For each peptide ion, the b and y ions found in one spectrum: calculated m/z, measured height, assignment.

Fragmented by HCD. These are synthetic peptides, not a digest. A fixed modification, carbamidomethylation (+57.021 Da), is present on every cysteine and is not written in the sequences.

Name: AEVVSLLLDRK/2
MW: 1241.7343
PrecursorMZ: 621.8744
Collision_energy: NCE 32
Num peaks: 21
147.113 1 y1
201.087 66 b2
300.155 59 b3
303.214 17 y2
379.250 2 y6^2
399.224 6 b4
418.241 9 y3
422.766 9 y7^2
472.300 16 y8^2
486.256 4 b5
521.835 18 y9^2
531.325 23 y4
586.356 4 y10^2
599.340 2 b6
644.409 35 y5
712.424 1 b7
757.493 25 y6
844.525 100 y7
943.594 52 y8
1042.662 20 y9
1096.636 2 b10

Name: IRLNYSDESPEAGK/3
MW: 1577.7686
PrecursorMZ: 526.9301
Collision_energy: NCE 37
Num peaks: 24
147.113 10 y1
204.134 25 y2
249.163 4 b4^2
251.137 29 y5^2
270.192 15 b2
275.171 65 y3
294.653 4 y6^2
330.695 4 b5^2
374.211 3 b6^2
383.277 6 b3
404.214 18 y4
431.725 1 b7^2
460.204 2 y9^2
497.319 100 b4
501.267 97 y5
588.299 46 y6
660.383 40 b5
717.341 14 y7
747.415 10 b6
832.368 21 y8
862.442 43 b7
919.400 7 y9
991.484 9 b8
1078.516 2 b9

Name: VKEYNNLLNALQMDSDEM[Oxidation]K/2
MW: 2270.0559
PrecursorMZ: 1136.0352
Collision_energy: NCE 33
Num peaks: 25
147.113 21 y1
228.171 53 b2
294.148 72 y2
357.213 68 b3
423.191 32 y3
520.277 28 b4
538.218 26 y4
580.309 7 b10^2
625.250 100 y5
740.277 72 y6
748.362 31 b6
861.446 72 b7
871.317 84 y7
974.531 57 b8
999.376 65 y8
1086.501 7 y18^2
1088.573 34 b9
1112.460 54 y9
1159.611 36 b10
1183.497 53 y10
1272.695 35 b11
1297.540 92 y11
1400.753 8 b12
1410.624 52 y12
1523.708 11 y13

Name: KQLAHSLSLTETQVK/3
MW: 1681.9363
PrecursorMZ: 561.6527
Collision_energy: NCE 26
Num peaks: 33
147.113 13 y1
246.181 8 y2
257.161 2 b2
289.674 27 b5^2
333.190 48 b6^2
353.193 4 y6^2
370.245 2 b3
374.240 2 y3
389.732 40 b7^2
409.735 4 y7^2
433.248 41 b8^2
441.282 6 b4
475.287 21 y4
489.790 26 b9^2
540.314 12 b10^2
578.341 21 b5
604.330 31 y5
604.835 9 b11^2
621.838 9 y11^2
655.359 7 b12^2
657.357 8 y12^2
665.373 12 b6
705.378 99 y6
713.899 22 y13^2
719.388 12 b13^2
768.923 23 b14^2
777.928 37 y14^2
818.462 36 y7
865.489 10 b8
905.494 100 y8
978.573 4 b9
1018.578 18 y9
1105.610 14 y10